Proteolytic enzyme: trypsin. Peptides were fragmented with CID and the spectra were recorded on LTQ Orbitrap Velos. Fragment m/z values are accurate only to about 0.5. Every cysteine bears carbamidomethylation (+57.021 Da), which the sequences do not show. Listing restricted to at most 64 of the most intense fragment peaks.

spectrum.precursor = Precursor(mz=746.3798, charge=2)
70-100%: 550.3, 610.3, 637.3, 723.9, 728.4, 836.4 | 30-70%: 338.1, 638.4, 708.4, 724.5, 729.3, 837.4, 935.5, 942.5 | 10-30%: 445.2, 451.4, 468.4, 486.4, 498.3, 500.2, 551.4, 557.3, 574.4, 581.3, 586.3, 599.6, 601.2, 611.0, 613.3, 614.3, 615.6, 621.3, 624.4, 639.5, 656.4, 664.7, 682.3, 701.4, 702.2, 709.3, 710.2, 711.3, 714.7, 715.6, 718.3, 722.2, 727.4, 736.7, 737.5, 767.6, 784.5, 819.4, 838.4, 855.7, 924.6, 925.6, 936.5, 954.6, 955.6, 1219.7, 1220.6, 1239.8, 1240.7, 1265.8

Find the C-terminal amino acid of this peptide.
Arginine, i.e. R.

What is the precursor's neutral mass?
Neutral mass = 2 × (m/z − 1.00728) = 1490.745 Da.

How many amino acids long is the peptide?
13 residues long.

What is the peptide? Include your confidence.
LIDNTVQASPDYR
P(correct): 0.99

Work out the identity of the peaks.
836.4 y7
637.3 y5
550.3 y4
708.4 y6
338.1 y2
638.4 y5 isotope
942.5 b9
837.4 y7 isotope
935.5 y8
656.4 b6
737.5 p-H2O++
819.4 y7-NH3
936.5 y8 isotope
784.5 b7
557.3 b5
709.3 y6 isotope
468.4 y8++
551.4 y4 isotope

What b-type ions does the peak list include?
b5, b6, b7 and b9.